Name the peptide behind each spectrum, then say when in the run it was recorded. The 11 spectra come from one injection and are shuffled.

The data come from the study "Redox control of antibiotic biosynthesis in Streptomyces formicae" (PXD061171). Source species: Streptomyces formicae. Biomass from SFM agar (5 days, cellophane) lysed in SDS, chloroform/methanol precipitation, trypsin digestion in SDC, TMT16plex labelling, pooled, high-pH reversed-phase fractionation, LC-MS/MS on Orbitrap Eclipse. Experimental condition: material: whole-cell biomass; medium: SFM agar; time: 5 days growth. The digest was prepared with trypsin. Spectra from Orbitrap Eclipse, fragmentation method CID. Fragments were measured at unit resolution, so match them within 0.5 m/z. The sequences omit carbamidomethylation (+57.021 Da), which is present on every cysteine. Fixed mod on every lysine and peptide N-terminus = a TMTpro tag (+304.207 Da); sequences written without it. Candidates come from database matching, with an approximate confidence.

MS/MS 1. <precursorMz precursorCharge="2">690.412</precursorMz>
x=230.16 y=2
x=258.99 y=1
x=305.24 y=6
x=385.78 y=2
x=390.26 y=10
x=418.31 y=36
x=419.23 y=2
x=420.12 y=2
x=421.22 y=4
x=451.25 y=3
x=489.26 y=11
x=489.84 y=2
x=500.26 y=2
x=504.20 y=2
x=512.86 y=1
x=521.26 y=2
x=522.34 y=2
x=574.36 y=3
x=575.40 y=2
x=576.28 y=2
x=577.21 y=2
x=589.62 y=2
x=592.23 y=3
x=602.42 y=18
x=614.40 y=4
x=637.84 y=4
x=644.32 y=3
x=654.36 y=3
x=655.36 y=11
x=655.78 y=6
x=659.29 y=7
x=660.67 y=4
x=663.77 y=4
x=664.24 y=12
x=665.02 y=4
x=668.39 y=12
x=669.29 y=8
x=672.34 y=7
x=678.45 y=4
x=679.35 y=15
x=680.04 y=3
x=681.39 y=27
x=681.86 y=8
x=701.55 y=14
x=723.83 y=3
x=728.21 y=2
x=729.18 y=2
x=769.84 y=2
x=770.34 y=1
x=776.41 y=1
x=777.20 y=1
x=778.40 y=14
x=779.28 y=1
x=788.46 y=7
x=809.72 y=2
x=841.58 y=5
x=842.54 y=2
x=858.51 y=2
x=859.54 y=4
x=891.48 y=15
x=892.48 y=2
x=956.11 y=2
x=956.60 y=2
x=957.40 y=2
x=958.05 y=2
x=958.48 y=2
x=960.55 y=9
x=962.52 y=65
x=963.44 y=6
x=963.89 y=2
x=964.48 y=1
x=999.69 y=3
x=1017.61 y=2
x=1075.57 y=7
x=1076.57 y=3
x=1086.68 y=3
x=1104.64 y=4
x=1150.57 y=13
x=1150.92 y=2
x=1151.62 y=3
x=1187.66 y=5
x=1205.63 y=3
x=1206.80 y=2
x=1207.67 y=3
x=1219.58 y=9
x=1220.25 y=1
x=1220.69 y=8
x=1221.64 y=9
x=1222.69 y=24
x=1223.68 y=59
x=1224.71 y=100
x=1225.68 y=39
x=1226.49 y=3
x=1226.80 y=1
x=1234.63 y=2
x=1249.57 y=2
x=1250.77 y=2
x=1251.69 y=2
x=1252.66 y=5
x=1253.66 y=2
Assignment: IALVSATGSTR, almost certain
Marked peaks:
m/z 390.26: a_1
m/z 418.31: b_1
m/z 419.23: b_1+i
m/z 420.12: y_4
m/z 489.26: b_2
m/z 504.20: y_5-17
m/z 521.26: y_5
m/z 592.23: y_6
m/z 602.42: b_3
m/z 679.35: y_7
m/z 681.39: prec-18^2
m/z 701.55: b_4
m/z 778.40: y_8
m/z 779.28: y_8+i
m/z 788.46: b_5
m/z 841.58: b_6-18
m/z 842.54: b_6-18+i
m/z 859.54: b_6
m/z 891.48: y_9
m/z 892.48: y_9+i
m/z 960.55: b_7
m/z 962.52: y_10
m/z 963.44: y_10+i
m/z 999.69: b_8-18
m/z 1017.61: b_8
m/z 1086.68: b_9-18
m/z 1104.64: b_9
m/z 1187.66: b_10-18
m/z 1205.63: b_10
m/z 1206.80: b_10+i
Elution time: 64.1 minutes

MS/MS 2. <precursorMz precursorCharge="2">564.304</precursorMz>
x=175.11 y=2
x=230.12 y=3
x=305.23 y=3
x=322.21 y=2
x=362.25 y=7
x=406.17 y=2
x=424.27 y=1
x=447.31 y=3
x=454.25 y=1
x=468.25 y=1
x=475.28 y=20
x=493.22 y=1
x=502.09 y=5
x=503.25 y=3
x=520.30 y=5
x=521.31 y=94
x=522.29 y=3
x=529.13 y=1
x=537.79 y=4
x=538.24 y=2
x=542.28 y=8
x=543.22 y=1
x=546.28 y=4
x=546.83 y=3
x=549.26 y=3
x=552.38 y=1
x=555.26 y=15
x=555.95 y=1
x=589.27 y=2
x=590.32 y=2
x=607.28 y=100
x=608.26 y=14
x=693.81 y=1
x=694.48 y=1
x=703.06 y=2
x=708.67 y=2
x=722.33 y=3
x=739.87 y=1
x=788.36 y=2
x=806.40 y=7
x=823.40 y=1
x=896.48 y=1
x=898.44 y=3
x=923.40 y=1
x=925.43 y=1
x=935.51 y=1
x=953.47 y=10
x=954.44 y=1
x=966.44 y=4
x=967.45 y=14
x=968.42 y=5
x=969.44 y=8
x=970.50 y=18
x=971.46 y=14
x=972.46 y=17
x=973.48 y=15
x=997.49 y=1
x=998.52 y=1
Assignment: TDSPTFR, almost certain
Marked peaks:
m/z 175.11: y_1
m/z 305.23: y_2-17
m/z 322.21: y_2
m/z 520.30: y_4
m/z 521.31: b_2
m/z 522.29: b_2+i
m/z 555.26: prec-18^2
m/z 607.28: y_5
m/z 608.26: b_3
m/z 722.33: y_6
m/z 788.36: b_5-18
m/z 806.40: b_5
m/z 953.47: b_6
m/z 954.44: b_6+i
Elution time: 44.6 minutes

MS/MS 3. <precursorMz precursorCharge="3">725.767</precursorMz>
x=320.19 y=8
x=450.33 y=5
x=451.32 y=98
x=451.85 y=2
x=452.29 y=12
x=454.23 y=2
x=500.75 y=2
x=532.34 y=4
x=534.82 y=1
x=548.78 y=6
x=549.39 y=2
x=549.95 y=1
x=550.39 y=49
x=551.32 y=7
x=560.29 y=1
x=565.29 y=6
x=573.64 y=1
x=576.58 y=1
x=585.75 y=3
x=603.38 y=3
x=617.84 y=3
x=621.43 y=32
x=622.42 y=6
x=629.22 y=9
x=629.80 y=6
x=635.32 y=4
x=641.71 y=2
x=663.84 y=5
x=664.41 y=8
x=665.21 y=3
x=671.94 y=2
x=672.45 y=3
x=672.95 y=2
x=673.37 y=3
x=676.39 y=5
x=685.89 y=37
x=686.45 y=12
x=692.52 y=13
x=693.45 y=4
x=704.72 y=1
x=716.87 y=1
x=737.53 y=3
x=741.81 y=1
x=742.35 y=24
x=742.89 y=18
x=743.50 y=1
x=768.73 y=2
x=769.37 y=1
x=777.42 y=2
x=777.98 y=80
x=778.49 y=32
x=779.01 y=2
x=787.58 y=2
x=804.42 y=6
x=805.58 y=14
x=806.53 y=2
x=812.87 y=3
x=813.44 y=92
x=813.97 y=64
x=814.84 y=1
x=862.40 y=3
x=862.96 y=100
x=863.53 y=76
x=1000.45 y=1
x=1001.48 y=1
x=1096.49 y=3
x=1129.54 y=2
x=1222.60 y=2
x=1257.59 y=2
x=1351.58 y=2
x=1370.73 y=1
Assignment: AALDEPVEQIIAAVK, almost certain
Marked peaks:
m/z 451.32: y_1
m/z 500.75: b_7^2
m/z 550.39: y_2
m/z 551.32: y_2+i
m/z 565.29: b_8^2
m/z 603.38: y_3-18
m/z 621.43: y_3
m/z 622.42: y_3+i
m/z 629.22: b_9^2 or y_9-18^2
m/z 685.89: b_10^2
m/z 686.45: y_10^2
m/z 692.52: y_4
m/z 693.45: y_4+i
m/z 742.89: b_11^2
m/z 777.98: b_12^2
m/z 804.42: b_5
m/z 805.58: y_5
m/z 806.53: y_5+i
m/z 813.44: b_13^2
m/z 862.96: b_14^2
m/z 1129.54: b_8
m/z 1257.59: b_9
m/z 1370.73: b_10
Elution time: 101.4 minutes

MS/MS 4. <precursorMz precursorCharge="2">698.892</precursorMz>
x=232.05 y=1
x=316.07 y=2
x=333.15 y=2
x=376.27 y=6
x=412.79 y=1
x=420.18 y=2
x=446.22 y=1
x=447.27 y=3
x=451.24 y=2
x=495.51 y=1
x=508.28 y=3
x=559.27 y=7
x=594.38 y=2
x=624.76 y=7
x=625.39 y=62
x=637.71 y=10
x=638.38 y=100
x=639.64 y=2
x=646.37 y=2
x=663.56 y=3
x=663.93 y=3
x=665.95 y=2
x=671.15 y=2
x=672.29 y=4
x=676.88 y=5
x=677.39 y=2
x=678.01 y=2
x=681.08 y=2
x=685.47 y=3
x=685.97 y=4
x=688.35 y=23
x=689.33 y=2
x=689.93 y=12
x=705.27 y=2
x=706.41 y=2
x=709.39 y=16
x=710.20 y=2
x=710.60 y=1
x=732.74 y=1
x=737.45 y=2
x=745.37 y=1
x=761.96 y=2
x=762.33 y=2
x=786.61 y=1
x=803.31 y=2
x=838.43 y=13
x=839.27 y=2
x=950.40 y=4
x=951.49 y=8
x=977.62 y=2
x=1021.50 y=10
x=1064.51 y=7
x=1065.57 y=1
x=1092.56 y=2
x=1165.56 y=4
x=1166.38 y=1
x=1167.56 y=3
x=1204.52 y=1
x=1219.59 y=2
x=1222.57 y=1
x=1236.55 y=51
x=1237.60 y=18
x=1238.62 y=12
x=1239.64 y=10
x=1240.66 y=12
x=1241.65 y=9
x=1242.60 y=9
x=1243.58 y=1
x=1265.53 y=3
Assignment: AAFDEIITGR, almost certain
Marked peaks:
m/z 333.15: y_3
m/z 376.27: b_1
m/z 446.22: y_4
m/z 447.27: b_2
m/z 559.27: y_5
m/z 594.38: b_3
m/z 688.35: y_6
m/z 689.33: y_6+i
m/z 689.93: prec-18^2
m/z 709.39: b_4
m/z 710.20: b_4+i
m/z 838.43: b_5
m/z 839.27: b_5+i
m/z 950.40: y_8
m/z 951.49: b_6
m/z 1021.50: y_9
m/z 1064.51: b_7
m/z 1065.57: b_7+i
m/z 1165.56: b_8
m/z 1166.38: b_8+i
Elution time: 77.5 minutes

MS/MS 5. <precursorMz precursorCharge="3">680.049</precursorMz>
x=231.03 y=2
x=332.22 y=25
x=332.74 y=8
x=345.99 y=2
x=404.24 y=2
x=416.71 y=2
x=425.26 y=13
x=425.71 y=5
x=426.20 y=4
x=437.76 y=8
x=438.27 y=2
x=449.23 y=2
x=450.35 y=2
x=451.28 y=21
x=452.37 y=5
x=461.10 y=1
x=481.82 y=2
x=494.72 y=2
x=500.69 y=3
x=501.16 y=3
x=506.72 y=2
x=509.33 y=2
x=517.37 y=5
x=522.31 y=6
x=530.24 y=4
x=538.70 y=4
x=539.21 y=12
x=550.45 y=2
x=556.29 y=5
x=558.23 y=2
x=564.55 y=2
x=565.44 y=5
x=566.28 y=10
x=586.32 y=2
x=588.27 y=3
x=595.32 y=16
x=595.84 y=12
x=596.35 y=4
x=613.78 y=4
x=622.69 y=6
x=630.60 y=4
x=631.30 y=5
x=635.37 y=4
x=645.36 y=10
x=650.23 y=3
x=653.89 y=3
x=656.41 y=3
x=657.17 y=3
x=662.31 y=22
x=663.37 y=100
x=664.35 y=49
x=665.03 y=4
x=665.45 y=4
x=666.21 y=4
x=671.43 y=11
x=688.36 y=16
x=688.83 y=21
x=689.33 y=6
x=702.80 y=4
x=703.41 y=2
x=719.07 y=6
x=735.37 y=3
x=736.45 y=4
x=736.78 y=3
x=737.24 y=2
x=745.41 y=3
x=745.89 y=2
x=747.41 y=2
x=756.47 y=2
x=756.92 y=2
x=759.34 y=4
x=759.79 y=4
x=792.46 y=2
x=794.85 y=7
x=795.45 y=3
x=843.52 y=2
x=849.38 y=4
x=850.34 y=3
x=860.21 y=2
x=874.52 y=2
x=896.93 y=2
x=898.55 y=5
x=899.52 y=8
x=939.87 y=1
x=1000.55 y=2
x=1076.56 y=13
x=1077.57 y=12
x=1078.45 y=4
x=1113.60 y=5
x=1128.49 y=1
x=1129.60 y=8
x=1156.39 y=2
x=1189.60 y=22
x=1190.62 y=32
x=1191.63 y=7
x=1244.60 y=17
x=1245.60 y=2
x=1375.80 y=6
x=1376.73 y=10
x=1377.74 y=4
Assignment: VILDESDLWPDK, almost certain
Marked peaks:
m/z 332.22: y_3^2
m/z 404.24: b_1
m/z 425.26: y_4^2
m/z 437.76: b_5^2
m/z 451.28: y_1
m/z 452.37: y_1+i
m/z 517.37: b_2
m/z 539.21: y_6^2 or b_7^2
m/z 566.28: y_2
m/z 595.32: b_8^2
m/z 645.36: y_3-18
m/z 663.37: y_3
m/z 664.35: y_3+i
m/z 688.83: b_9^2
m/z 745.41: b_4
m/z 849.38: y_4
m/z 850.34: y_4+i
m/z 874.52: b_5
m/z 1076.56: b_7
m/z 1189.60: b_8
m/z 1375.80: b_9
Elution time: 91.1 minutes

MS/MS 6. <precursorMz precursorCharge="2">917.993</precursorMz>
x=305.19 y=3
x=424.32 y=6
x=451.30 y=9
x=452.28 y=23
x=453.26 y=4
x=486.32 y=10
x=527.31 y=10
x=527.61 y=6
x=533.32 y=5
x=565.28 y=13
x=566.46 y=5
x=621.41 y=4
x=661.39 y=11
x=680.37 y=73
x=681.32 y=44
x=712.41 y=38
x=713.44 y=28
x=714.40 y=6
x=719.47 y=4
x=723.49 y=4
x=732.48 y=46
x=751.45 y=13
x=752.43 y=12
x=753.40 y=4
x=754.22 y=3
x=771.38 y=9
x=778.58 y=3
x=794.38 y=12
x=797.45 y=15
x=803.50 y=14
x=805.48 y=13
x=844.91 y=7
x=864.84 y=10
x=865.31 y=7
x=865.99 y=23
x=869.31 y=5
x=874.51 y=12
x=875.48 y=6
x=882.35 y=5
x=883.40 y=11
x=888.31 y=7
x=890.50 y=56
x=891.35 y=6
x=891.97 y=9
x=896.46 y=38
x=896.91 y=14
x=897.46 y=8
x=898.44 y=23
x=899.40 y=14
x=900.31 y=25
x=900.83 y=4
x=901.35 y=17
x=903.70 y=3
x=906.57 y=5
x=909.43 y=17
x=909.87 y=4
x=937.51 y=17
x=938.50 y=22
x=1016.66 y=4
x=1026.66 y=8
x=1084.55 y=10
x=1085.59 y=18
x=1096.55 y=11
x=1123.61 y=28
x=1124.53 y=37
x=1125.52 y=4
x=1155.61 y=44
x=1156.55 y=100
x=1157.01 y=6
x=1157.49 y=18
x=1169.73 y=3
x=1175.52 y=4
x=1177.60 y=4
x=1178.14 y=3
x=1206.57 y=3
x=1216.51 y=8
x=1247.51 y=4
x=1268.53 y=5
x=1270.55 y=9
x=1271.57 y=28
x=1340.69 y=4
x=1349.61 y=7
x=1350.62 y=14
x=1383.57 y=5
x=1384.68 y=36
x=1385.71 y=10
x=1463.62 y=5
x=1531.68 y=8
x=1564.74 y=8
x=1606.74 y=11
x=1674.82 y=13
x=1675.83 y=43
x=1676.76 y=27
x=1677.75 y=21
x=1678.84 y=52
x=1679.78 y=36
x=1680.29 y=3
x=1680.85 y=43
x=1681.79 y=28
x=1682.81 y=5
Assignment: FLDAWWPELTPR, almost certain
Marked peaks:
m/z 424.32: a_1
m/z 452.28: b_1
m/z 453.26: b_1+i
m/z 486.32: y_4
m/z 565.28: b_2
m/z 566.46: b_2+i
m/z 680.37: b_3
m/z 712.41: y_6
m/z 723.49: a_4
m/z 751.45: b_4
m/z 898.44: y_7
m/z 899.40: y_7+i
m/z 937.51: b_5
m/z 1084.55: y_8
m/z 1123.61: b_6
m/z 1155.61: y_9
m/z 1270.55: y_10
m/z 1349.61: b_8
m/z 1383.57: y_11
Elution time: 106.1 minutes

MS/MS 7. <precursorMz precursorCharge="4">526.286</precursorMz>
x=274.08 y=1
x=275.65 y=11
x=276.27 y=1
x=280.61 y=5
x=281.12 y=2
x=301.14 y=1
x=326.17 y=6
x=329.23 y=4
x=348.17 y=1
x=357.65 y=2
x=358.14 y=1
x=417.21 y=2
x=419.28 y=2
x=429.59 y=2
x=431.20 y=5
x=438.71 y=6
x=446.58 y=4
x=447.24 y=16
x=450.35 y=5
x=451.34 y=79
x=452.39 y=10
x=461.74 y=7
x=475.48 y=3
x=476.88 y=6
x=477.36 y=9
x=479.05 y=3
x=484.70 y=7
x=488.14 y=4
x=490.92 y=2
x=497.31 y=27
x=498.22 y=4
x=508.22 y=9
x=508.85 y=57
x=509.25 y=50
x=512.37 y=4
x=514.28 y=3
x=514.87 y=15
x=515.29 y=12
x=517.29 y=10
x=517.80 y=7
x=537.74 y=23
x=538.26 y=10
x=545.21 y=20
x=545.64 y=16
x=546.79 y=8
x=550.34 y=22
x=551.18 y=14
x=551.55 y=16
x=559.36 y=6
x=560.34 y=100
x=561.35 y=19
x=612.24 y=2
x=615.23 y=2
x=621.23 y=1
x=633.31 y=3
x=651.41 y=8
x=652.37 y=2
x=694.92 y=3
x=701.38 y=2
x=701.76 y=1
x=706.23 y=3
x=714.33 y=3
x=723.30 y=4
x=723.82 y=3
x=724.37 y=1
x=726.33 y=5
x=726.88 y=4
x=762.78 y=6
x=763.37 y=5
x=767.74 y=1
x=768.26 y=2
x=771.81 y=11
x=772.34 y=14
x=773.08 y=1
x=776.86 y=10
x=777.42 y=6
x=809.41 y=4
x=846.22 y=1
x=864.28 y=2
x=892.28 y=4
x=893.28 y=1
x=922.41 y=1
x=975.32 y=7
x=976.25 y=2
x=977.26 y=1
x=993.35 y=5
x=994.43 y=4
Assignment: AAIPGFDCEWTVK, almost certain
Marked peaks:
m/z 275.65: y_2^2
m/z 431.20: b_6^2
m/z 447.24: b_2
m/z 451.34: y_1
m/z 452.39: y_1+i
m/z 550.34: y_2
m/z 560.34: b_3
m/z 561.35: b_3+i
m/z 651.41: y_3
m/z 652.37: y_3+i
m/z 694.92: y_8^2
m/z 723.30: y_9^2
m/z 726.33: b_10^2
m/z 772.34: y_10^2
m/z 776.86: b_11^2
Elution time: 87.9 minutes

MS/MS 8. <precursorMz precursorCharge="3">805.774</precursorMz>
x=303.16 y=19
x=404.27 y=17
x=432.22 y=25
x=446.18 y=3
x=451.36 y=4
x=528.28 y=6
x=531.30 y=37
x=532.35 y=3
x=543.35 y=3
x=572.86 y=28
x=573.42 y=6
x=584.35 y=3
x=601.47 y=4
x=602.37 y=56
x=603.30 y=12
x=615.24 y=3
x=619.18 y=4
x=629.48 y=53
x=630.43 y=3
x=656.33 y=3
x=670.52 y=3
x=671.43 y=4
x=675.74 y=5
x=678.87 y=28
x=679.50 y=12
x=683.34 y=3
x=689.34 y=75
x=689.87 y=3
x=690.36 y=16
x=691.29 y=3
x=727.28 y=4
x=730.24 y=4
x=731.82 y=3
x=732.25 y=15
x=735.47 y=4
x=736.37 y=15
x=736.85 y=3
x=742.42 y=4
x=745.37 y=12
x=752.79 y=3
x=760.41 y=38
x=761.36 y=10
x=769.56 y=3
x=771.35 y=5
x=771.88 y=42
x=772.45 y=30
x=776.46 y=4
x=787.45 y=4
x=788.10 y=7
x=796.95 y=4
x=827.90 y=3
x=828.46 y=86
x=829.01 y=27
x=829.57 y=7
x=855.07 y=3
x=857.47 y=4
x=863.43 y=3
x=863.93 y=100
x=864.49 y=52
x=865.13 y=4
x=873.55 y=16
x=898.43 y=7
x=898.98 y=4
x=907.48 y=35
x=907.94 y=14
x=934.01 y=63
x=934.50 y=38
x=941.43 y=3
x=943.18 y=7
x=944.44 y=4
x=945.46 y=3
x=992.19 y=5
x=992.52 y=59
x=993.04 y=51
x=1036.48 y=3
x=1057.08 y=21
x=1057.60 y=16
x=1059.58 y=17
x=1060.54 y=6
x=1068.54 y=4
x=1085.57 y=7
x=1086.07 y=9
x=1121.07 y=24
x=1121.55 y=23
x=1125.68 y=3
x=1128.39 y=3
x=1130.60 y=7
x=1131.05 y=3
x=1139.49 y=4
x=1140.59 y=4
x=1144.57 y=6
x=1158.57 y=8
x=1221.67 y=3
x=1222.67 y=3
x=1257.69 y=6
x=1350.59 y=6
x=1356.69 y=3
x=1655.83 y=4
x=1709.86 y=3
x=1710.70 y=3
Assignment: VPTPGTSEAIVDAIASAVEGAR, almost certain
Marked peaks:
m/z 303.16: y_3
m/z 404.27: b_1
m/z 432.22: y_4
m/z 531.30: y_5
m/z 532.35: y_5+i
m/z 572.86: b_9^2
m/z 602.37: y_6 or b_3
m/z 629.48: b_10^2
m/z 678.87: b_11^2
m/z 689.34: y_7
m/z 736.37: y_15^2 or b_12^2
m/z 742.42: y_8-18
m/z 760.41: y_8
m/z 761.36: y_8+i
m/z 771.88: b_13^2
m/z 828.46: b_14^2
m/z 857.47: b_6
m/z 863.93: b_15^2
m/z 873.55: y_9
m/z 907.48: y_19^2 or b_16^2
m/z 934.01: b_17-18^2
m/z 943.18: b_17^2
m/z 992.52: b_18^2
m/z 1057.08: b_19^2
m/z 1059.58: y_11
m/z 1060.54: y_11+i
m/z 1086.07: b_20^2
m/z 1121.07: b_21^2
m/z 1140.59: y_12-18
m/z 1144.57: b_9
m/z 1158.57: y_12
m/z 1257.69: b_10
m/z 1356.69: b_11
m/z 1655.83: b_14
Elution time: 108.5 minutes

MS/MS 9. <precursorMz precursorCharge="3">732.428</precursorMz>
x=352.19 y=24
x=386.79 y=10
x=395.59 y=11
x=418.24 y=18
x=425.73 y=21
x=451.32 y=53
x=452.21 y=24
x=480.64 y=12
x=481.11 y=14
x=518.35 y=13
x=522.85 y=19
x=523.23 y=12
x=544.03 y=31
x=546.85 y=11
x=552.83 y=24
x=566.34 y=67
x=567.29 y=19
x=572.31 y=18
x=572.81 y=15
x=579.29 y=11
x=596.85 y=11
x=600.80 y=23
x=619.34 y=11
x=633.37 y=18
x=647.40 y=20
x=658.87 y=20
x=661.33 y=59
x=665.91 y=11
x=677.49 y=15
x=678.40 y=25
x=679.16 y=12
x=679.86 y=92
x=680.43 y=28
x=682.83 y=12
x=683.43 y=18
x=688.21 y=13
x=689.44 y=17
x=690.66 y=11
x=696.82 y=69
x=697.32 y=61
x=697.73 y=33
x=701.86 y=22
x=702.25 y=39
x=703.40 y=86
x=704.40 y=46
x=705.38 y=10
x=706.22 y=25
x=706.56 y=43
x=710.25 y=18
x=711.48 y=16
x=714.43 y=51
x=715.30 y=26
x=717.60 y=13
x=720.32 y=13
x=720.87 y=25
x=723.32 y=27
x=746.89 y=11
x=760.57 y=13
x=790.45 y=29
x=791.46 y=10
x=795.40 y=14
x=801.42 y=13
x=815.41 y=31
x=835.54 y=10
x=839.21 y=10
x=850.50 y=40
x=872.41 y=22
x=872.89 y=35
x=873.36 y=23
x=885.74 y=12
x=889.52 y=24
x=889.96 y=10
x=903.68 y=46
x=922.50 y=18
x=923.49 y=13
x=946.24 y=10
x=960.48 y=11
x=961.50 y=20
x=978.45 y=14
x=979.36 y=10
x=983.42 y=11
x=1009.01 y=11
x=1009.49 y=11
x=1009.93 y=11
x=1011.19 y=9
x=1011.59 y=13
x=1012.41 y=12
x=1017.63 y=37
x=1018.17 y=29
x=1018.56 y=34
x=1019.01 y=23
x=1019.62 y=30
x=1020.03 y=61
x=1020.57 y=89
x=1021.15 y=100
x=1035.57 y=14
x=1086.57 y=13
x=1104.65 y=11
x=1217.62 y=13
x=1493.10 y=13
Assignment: ITGTLINSLQFHDK, almost certain
Marked peaks:
m/z 352.19: y_3^2
m/z 418.24: b_1
m/z 451.32: y_1
m/z 544.03: b_8-18^2
m/z 552.83: b_8^2
m/z 566.34: y_2
m/z 567.29: y_2+i
m/z 677.49: b_4
m/z 703.40: y_3
m/z 704.40: y_3+i
m/z 746.89: b_11^2
m/z 790.45: b_5
m/z 791.46: b_5+i
m/z 815.41: b_12^2
m/z 839.21: y_12^2
m/z 850.50: y_4
m/z 872.89: b_13^2
m/z 889.52: y_13^2
m/z 903.68: b_6
m/z 960.48: y_5-18
m/z 961.50: y_5-17
m/z 978.45: y_5
m/z 979.36: y_5+i
m/z 1017.63: b_7
m/z 1104.65: b_8
Elution time: 84.7 minutes

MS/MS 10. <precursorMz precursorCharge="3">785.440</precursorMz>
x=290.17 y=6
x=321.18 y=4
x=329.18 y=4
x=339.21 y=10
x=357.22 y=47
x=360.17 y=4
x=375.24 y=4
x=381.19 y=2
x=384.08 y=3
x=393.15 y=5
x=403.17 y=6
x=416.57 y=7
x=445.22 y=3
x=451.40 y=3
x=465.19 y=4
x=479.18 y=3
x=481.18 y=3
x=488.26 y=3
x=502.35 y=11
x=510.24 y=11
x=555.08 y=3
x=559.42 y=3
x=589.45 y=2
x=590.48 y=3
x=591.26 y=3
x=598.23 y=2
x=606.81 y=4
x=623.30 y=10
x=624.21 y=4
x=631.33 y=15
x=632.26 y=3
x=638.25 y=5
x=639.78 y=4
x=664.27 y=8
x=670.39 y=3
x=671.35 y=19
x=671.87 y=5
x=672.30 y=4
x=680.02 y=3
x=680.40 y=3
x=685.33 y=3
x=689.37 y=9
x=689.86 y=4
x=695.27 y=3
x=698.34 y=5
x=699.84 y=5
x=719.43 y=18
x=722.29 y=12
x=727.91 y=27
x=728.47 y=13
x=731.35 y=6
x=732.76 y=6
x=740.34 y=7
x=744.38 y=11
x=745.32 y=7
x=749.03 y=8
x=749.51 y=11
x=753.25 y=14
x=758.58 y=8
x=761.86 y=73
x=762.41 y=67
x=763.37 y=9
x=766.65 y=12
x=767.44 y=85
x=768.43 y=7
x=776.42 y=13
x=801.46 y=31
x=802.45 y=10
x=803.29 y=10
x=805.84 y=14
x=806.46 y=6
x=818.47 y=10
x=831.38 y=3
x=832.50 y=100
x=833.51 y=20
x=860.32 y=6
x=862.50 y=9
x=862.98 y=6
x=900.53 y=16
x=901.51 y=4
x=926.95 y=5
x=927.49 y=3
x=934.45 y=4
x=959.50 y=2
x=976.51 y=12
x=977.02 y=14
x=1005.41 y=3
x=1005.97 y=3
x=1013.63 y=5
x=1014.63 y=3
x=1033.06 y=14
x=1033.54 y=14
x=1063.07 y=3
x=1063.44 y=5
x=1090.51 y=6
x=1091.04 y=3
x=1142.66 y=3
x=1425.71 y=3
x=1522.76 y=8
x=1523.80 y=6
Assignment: QSAQLPPWEIVGLEVIDR, almost certain
Marked peaks:
m/z 290.17: y_2
m/z 403.17: y_3
m/z 502.35: y_4
m/z 631.33: y_5
m/z 632.26: y_5+i
m/z 671.35: b_9^2
m/z 719.43: b_4
m/z 727.91: b_10^2
m/z 744.38: y_6
m/z 761.86: y_13^2
m/z 801.46: y_7
m/z 802.45: y_7+i
m/z 805.84: b_12^2
m/z 818.47: y_14^2
m/z 832.50: b_5
m/z 833.51: b_5+i
m/z 862.50: b_13^2
m/z 900.53: y_8
m/z 977.02: b_15^2
m/z 1013.63: y_9
m/z 1014.63: y_9+i
m/z 1033.54: b_16^2
m/z 1142.66: y_10
m/z 1425.71: y_12
m/z 1522.76: y_13
m/z 1523.80: y_13+i
Elution time: 104.7 minutes

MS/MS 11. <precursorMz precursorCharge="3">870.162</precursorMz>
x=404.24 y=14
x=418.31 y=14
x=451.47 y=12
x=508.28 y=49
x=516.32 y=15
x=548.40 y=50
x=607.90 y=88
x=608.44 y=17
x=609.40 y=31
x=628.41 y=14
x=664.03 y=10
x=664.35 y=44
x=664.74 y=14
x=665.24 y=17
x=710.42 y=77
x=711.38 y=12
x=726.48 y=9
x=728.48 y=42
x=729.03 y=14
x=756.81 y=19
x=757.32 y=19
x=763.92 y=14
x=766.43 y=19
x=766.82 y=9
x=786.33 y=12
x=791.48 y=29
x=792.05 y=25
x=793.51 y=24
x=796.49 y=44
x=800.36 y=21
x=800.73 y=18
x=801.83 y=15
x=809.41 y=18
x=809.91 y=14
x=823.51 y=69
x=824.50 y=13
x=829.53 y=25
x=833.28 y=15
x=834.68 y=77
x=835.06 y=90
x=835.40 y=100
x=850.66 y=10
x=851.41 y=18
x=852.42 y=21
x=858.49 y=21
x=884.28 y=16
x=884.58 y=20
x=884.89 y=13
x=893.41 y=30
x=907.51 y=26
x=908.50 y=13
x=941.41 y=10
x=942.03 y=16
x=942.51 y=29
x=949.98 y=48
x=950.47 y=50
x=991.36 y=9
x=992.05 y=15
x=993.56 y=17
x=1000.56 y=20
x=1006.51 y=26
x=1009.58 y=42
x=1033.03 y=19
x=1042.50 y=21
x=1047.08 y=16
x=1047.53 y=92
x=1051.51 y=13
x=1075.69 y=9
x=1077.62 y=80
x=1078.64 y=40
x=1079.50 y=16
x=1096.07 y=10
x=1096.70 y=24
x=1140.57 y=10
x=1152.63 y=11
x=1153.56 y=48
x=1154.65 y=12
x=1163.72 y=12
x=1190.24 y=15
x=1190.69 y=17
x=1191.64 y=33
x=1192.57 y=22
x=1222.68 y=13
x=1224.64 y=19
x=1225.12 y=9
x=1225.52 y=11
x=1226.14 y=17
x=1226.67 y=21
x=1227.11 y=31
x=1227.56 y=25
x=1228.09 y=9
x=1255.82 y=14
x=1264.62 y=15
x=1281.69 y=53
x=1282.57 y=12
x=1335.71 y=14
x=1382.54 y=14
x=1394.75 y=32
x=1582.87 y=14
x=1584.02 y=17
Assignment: IFLDNVAHIQGSWLTTGK, almost certain
Marked peaks:
m/z 418.31: b_1
m/z 508.28: y_2
m/z 607.90: b_8^2
m/z 609.40: y_3
m/z 664.35: b_9^2
m/z 710.42: y_4
m/z 711.38: y_4+i
m/z 728.48: b_10^2
m/z 766.43: y_11^2
m/z 793.51: b_4
m/z 800.36: b_12^2
m/z 823.51: y_5
m/z 824.50: y_5+i
m/z 851.41: y_13^2
m/z 884.58: b_13-18^2
m/z 893.41: b_13^2
m/z 907.51: b_5
m/z 950.47: b_14^2
m/z 1000.56: b_15^2
m/z 1006.51: b_6
m/z 1009.58: y_6
m/z 1051.51: b_16^2
m/z 1077.62: b_7
m/z 1078.64: b_7+i
m/z 1096.07: y_17^2
m/z 1096.70: y_7
m/z 1153.56: y_8
m/z 1154.65: y_8+i
m/z 1281.69: y_9
m/z 1282.57: y_9+i
m/z 1394.75: y_10
Elution time: 93.8 minutes